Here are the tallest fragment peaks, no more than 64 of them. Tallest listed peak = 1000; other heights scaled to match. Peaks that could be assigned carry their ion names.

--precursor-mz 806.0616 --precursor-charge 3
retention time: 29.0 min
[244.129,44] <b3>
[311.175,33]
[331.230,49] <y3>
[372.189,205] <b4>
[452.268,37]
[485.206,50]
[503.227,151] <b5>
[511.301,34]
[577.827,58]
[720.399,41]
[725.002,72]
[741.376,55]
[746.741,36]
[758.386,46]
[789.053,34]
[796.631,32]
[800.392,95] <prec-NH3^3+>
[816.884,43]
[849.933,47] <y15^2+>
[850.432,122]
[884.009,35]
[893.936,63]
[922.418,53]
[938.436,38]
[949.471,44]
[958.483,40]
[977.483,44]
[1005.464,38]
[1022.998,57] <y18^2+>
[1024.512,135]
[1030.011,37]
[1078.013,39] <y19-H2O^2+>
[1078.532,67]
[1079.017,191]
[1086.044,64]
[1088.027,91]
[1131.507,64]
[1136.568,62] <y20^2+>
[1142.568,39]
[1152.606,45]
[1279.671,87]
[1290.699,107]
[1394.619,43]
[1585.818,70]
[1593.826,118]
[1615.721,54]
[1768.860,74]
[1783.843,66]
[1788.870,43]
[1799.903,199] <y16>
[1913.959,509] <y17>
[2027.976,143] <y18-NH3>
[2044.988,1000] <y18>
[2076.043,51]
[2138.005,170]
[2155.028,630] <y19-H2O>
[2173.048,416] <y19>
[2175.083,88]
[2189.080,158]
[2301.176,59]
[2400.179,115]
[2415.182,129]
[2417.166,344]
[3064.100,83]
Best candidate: SGVQMNTNFFHESGLEAHVALK
How sure: 90%
Formula: C106H162N30O33S
Theoretical neutral mass: 2415.1641 Da
Bonds covered: 7 of 21
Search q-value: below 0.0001
Taxon: Homo sapiens

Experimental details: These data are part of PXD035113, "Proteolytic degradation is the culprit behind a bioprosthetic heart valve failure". Source species: Homo sapiens. Cleavage enzyme: trypsin. The peptides were measured on maXis.